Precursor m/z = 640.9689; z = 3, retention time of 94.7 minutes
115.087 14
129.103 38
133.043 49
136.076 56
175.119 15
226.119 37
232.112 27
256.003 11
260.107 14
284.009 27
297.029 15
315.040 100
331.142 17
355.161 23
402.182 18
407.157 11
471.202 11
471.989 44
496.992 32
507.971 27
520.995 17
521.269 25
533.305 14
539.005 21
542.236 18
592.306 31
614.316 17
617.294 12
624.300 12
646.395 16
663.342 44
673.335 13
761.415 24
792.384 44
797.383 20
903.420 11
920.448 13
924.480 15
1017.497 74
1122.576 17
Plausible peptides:
  C(cam)VAALSAAC(cam)PQEAASTASR (confidence 0.99)
Modified residues: carbamidomethylation on C1 and carbamidomethylation on C9
Molecular formula: C76H129N25O29S2
Calculated monoisotopic mass: 1919.8829 Da
Precursor mass error: +1.0 ppm
Backbone bonds with an ion: 11 of 18
Protein match: Cullin-associated NEDD8-dissociated protein 2 (CAND2, O75155)
Residues: 807-825
Taxon: Homo sapiens
Labelled peaks:
133.043  a1
175.119  y1
232.112  a2
260.107  b2
331.142  b3
355.161  int. PQE
402.182  b4
521.269  y5
592.306  y6
663.342  y7
673.335  b7
792.384  y8
903.420  y9-NH3
920.448  y9
1017.497  y10
Likely also present: KVYENYPTYDLTERK/3 at m/z 640.32, with y4 533.305, y6 761.415, b6 797.383, y7 924.480, y9 1122.576

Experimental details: Species: Homo sapiens. Experimental condition: strain: HEK293T; material: cells; method: Q Exactive, data-dependent MS/MS. The digest was prepared with trypsin. Dissociation method: HCD.